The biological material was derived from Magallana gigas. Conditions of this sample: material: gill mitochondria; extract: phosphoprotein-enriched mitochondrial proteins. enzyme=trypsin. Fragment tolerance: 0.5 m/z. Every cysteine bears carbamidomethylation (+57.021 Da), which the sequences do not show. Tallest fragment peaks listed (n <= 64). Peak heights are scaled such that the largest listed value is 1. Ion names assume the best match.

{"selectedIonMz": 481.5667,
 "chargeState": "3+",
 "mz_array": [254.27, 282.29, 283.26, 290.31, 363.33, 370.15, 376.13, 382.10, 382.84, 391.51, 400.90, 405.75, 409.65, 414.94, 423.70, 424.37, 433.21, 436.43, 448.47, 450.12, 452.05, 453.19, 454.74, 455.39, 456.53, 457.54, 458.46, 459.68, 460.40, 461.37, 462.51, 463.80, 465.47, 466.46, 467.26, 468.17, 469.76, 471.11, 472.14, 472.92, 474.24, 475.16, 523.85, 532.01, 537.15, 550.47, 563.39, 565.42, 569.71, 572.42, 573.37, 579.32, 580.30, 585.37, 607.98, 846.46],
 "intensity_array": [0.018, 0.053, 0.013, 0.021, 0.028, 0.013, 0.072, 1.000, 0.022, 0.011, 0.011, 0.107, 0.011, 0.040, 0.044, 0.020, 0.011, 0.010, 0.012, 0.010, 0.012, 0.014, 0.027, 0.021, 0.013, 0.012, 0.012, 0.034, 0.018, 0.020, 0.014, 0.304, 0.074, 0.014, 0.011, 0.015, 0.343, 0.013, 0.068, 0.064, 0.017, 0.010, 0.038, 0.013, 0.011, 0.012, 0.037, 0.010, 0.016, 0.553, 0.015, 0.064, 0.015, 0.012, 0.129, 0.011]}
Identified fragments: [(363.33, "y3"), (579.32, "y5"), (290.31, "y5 2+"), (459.68, "y8 2+"), (523.85, "y9 2+"), (572.42, "y10 2+"), (607.98, "y11 2+"), (405.75, "y11 3+"), (563.39, "y10-H2O 2+"), (282.29, "b3-H2O"), (382.10, "b7 2+ or y10 3+"), (580.30, "y5 isotope")]
Rank 1: EVAPQHTTTDSTR
Probability correct: 99%
PTMs: none; Chemical formula: C58H95N19O24; Error: -1.0 ppm; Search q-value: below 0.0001; Residues whose order the peaks leave open: E1-V2, H6-T8, T9-D10, S11-R13